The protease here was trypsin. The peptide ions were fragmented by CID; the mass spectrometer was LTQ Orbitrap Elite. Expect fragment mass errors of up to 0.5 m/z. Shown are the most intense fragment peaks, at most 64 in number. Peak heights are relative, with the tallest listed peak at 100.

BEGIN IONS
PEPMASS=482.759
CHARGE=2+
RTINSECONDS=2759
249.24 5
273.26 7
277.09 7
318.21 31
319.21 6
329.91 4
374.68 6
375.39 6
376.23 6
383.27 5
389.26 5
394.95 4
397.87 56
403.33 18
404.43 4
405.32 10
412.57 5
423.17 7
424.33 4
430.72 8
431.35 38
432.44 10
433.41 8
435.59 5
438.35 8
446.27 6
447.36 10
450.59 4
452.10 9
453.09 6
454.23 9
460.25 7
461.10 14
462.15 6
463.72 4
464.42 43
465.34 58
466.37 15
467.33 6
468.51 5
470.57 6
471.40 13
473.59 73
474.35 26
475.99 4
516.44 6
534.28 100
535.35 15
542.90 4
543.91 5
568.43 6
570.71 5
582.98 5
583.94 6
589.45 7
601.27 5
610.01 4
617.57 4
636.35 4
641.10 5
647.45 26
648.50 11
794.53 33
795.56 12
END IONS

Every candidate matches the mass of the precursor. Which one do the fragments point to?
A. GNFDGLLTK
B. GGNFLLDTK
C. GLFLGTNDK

The answer is C, GLFLGTNDK.

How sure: confident, 99%
Explained peaks:
* 534.28 = y5
* 473.59 = p-H2O^2
* 397.87 = y7^2
* 431.35 = b4
* 794.53 = y7
* 318.21 = b3
* 647.45 = y6
* 403.33 = a4
* 535.35 = y5 iso1
* 795.56 = y7 iso1
* 648.50 = y6 iso1
* 432.44 = b4 iso1
* 454.23 = y8^2
* 589.45 = b6
* 460.25 = y4-NH3
* 376.23 = y3